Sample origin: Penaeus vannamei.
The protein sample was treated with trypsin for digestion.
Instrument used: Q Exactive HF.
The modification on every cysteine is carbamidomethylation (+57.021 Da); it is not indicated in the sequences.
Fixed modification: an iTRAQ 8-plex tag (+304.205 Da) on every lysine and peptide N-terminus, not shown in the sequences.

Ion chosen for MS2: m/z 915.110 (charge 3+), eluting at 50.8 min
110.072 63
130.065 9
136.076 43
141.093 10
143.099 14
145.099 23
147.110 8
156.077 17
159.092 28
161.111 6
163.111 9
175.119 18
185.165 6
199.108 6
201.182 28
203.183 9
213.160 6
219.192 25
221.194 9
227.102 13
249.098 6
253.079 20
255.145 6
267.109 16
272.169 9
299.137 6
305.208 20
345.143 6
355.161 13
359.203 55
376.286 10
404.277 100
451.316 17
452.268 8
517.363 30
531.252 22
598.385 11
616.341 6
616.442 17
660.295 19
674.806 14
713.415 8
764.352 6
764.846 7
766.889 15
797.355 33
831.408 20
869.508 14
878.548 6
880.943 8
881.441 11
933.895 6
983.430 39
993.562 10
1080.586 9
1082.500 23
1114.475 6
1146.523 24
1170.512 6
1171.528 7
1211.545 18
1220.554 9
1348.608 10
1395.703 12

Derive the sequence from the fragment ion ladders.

The neutral mass of the precursor (m/z 915.110, 3+) is 2742.308 Da.

y-ion series, C-terminus onward, starting at 19.018 (water plus a proton):
y1 175.119: +156.101 = R
y2 272.169: +97.050 = P
y3 359.203: +87.034 = S
y5 531.252: +172.049 = possibly D + G
y6 660.295: +129.043 = E
y7 797.355: +137.060 = H
y8 983.430: +186.075 = W
y9 1082.500: +99.070 = V
y10 1211.545: +129.045 = E
y11 1348.608: +137.063 = H
Interval from the last y ion to the full peptide (MH+): 1394.71 = an open gap

b-ion series, N-terminus onward, starting at 1.007 (a proton):
b1 404.277: +403.270 = V with the terminal +304.21
b2 517.363: +113.086 = L/I
b3 616.442: +99.079 = V
b ion 993.562: +377.120 = an open gap
b ion 1080.586: +87.024 = S
b ion 1395.703: +315.117 = possibly E + W

The steps fix VLV<377.120>S<315.117>HEVWHE<172.049>SPR, where a mass stands for residues that they leave open. Any L could be I.

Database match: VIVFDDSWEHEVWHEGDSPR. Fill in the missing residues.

Gap 377.120 -> FDD (377.122)
Gap 315.117 -> WE (315.122)
Gap 172.049 -> GD (172.048)
The peptide's calculated mass is 2742.298 Da.

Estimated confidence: confident, 99%
Fragment ions: imm. H = 110.07, imm. W = 159.09, y1 = 175.12, int. IV-CO = 185.17, int. IV = 213.16, int. EH-H2O = 249.10, y2-NH3 = 255.15, int. EH = 267.11, y2 = 272.17, y3 = 359.20, a1 = 376.29, b1 = 404.28, b2 = 517.36, y5 = 531.25, b3 = 616.44, y6 = 660.30, y11 2+ = 674.81, b10 2+ = 766.89, y7 = 797.36, b11 2+ = 831.41, b12 2+ = 880.94, b12 2+ isotope = 881.44, y8 = 983.43, b6 = 993.56, b7 = 1080.59, y9 = 1082.50, y19 2+ = 1170.51, y10 = 1211.55, y11 = 1348.61, b9 = 1395.70